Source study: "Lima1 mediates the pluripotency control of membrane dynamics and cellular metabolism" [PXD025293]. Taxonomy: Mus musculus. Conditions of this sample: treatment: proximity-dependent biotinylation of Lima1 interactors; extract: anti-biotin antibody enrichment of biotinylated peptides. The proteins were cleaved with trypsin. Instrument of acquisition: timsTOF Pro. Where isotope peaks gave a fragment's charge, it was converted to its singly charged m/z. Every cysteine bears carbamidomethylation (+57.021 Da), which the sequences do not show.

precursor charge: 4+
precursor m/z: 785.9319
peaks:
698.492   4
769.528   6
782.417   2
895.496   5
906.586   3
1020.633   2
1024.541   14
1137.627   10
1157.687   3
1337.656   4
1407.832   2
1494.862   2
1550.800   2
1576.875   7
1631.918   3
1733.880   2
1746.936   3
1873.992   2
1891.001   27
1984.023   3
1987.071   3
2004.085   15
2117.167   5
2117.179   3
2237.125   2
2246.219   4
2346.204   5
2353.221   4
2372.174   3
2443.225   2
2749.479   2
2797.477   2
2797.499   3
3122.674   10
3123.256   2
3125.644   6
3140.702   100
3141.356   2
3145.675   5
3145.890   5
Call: ASRPEQLLELLGSDHSLHHNHAALILIR (0.99)
Mods: none | Chemical formula: C138H226N44O40 | Mass error: -0.6 ppm | Cleavages seen: 14 of 27 | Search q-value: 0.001 | From protein: FAST kinase domain-containing protein 4 (Tbrg4, Q91YM4) | Location: 77-104 | Neutral mass: 3139.698 Da
Assigned peaks: 698.49 y6, 769.53 y7, 906.59 y8, 1020.63 y9, 1157.69 y10, 1407.83 y12, 1494.86 y13, 1631.92 y14, 1746.94 y15, 1891.00 y17, 2004.09 y18, 2117.17 y19, 2246.22 y20, 782.42 b7, 895.50 b8, 1024.54 b9, 1137.63 b10, 1733.88 b16, 1984.02 b18, 2372.17 b21, 2443.23 b22, 1873.99 y17-NH3, 1987.07 y18-NH3, 3140.70 prec